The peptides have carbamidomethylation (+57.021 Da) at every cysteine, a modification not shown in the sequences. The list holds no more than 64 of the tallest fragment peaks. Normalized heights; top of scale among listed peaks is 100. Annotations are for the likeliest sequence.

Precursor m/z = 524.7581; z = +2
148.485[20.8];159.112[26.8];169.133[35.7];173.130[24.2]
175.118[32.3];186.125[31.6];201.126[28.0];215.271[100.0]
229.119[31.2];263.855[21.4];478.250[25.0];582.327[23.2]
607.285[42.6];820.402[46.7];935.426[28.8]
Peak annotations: 820.40 is y7; 607.29 is y5; 175.12 is y1; 229.12 is b2; 935.43 is y8; 201.13 is a2; 478.25 is y4
Assignment: IDNVETMAR
Confidence: very strong, 99%
Modified residues: none; Molecular formula: C42H73N13O16S; Monoisotopic mass: 1047.5019 Da; Error: -0.2 ppm; Backbone bonds with an ion: 5 of 8; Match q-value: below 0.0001; Source protein: Mycosin-5 (mycP5, O53945); Species: Mycobacterium tuberculosis

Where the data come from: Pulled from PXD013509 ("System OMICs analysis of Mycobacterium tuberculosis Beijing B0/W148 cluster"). Species sampled: Mycobacterium tuberculosis. Recorded for this sample: material: cells; medium: Middlebrook 7H9 with OADC; extract: whole-cell lysate, in-gel trypsin digest. Proteins were digested with trypsin. Measured on Q Exactive.